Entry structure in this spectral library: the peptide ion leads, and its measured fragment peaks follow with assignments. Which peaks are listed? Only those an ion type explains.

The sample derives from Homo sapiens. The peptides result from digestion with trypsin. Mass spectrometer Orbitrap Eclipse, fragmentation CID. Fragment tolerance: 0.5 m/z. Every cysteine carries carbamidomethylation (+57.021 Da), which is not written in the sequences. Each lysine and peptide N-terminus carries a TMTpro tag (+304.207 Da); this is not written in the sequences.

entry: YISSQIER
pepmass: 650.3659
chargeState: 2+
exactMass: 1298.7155
mzs: [440.31,468.25,581.38,632.30,641.35,668.43,719.41,832.48,833.51,865.53,883.54,996.57,1125.63,1126.64]
intensities: [17.4,62.5,38.7,17.0,57.0,19.1,38.9,74.7,13.4,19.1,65.3,55.9,100.0,28.6]
ann: ["a1","b1","b2","y5","precursor-H2O²⁺","b3","y6","y7","y7+i","b5-H2O","b5","b6","b7","b7+i"]
How sure: high, 99%

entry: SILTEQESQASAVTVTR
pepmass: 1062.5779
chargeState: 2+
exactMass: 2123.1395
mzs: [392.27,477.33,505.31,618.48,646.48,804.48,848.50,932.46,976.63,1019.58,1105.58,1148.60,1276.64,1391.74,1405.70,1506.75,1507.78,1619.81,1648.89,1732.90]
intensities: [28.8,29.5,40.0,52.0,46.7,49.9,45.4,42.6,28.9,85.9,54.5,45.7,79.1,34.9,62.6,100.0,27.9,85.6,45.4,46.5]
ann: ["b1","a2","b2","b3","y6","y8","b5","y9","b6","y10","b7","y11","y12","b10","y13","y14","y14+i","y15","b13","y16"]
How sure: high, 99%

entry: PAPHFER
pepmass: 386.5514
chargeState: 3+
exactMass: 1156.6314
mzs: [175.25,294.92,304.32,343.39,345.34,354.39,445.39,451.32,452.26,473.35,474.32,492.43,570.38,588.29,589.29,685.35,686.34,756.39]
intensities: [7.1,13.6,6.2,68.6,4.2,24.1,10.0,69.2,13.4,100.0,16.9,12.8,10.1,41.2,10.1,22.8,6.7,3.7]
ann: ["y1","y4²⁺","y2","y5²⁺","b4-H2O²⁺","b4²⁺","a2","y3","y3+i","b2","b2+i","b6²⁺","b3","y4","y4+i","y5","y5+i","y6"]
How sure: high, 99%